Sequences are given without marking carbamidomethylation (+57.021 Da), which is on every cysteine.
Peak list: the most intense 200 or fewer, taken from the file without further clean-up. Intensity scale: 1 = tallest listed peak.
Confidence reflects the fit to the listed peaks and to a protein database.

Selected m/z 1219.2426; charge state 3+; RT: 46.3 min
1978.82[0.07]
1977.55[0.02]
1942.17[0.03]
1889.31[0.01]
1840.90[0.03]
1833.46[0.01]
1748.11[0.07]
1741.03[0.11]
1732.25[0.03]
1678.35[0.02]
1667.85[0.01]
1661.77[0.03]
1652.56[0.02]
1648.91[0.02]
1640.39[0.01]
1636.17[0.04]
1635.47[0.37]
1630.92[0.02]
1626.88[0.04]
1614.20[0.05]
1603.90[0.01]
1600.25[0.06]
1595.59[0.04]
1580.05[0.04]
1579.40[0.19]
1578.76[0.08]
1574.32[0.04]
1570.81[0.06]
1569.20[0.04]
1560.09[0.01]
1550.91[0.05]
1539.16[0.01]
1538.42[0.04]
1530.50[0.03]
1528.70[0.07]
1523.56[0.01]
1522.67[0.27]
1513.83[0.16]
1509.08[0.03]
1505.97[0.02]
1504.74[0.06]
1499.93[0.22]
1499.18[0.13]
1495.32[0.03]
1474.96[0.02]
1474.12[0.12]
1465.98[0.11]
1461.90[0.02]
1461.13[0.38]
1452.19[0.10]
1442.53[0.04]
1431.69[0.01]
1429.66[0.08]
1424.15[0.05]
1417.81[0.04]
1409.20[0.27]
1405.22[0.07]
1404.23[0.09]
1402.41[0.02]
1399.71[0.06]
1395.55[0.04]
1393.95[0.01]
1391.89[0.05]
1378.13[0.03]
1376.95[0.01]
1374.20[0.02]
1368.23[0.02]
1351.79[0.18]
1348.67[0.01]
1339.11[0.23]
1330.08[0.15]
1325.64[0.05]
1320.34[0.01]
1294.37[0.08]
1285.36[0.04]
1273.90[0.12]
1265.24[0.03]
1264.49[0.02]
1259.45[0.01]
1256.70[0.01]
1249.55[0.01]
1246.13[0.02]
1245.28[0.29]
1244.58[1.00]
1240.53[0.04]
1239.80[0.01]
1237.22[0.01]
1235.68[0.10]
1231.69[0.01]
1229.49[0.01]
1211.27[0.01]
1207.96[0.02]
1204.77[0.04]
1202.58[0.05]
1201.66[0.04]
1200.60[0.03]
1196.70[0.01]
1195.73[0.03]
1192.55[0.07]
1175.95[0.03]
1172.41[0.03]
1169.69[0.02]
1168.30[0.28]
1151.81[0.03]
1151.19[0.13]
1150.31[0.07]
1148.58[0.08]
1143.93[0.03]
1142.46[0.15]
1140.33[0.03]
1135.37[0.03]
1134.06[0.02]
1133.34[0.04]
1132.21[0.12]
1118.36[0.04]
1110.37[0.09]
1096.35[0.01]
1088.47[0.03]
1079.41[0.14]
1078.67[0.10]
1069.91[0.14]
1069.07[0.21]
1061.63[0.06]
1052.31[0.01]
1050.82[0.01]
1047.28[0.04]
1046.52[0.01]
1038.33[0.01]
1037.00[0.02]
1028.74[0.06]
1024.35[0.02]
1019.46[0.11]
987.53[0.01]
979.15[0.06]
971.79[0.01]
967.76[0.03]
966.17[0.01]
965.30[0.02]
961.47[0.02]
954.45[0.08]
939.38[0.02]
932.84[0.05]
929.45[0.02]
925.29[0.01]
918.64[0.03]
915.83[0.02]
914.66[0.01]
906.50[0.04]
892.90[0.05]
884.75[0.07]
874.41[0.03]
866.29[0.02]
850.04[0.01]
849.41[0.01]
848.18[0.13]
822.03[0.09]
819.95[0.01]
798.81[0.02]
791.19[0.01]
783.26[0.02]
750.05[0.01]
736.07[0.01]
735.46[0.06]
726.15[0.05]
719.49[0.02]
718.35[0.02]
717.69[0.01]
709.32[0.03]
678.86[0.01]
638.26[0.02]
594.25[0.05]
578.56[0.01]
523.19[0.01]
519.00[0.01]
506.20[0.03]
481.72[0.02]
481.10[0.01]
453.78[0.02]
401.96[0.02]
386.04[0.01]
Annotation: y7 = 848.18 | y8 +M = 979.15 | y9 +M = 1110.37 | y11 +YE = 1402.41 | y12 +P = 1499.18 | y18²⁺ = 1132.21 | y20²⁺ +PQ = 1244.58 | y22²⁺ +DV = 1351.79 | y23²⁺ +D = 1409.20 | y24²⁺ +L = 1465.98 | y25²⁺ +N = 1522.67 | y26²⁺ +L = 1579.40 | y27²⁺ +L = 1635.47 | b8 = 726.15 | b10 +LD = 954.45 | b11 +D = 1069.07 | b12 +V = 1168.30 | b20²⁺ = 1079.41 | b23²⁺ +PYE = 1273.90 | b24²⁺ +M = 1339.11 | b25²⁺ +M = 1404.23 | b26²⁺ +L = 1461.13 | b28²⁺ +SE = 1569.20 | b31²⁺ +SQE = 1741.03 | b19-H2O²⁺ = 1019.46 | b24-H2O²⁺ = 1330.08 | b26-H2O²⁺ = 1452.19 | y20-H2O²⁺ or y20-NH3²⁺ = 1235.68 | y25-H2O²⁺ or y25-NH3²⁺ = 1513.83 | b11+i = 1069.91
Top hit: AGSGLLLNLDDVPQRETEM[Oxidation]TPYEMMLSESQER
Probability: 99%
Other contenders: n/a
Modified residues: oxidation on M19; Molecular formula: C152H247N41O57S3; Mass error: +5.7 ppm; Cleavages seen: 17 of 31; Protein's organism: Trichococcus patagoniensis; Order not fixed by the main ion series: A1-L5, P13-Q14, R15-T20, Y22-E23, S27-E28, S29-E31

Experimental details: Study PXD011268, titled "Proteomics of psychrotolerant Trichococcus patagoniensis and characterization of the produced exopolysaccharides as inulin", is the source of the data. The sample comes from Trichococcus patagoniensis. For digestion, trypsin was used. Acquired on LTQ Orbitrap with CID. Fragment masses are of low resolution, good to about 0.5 m/z.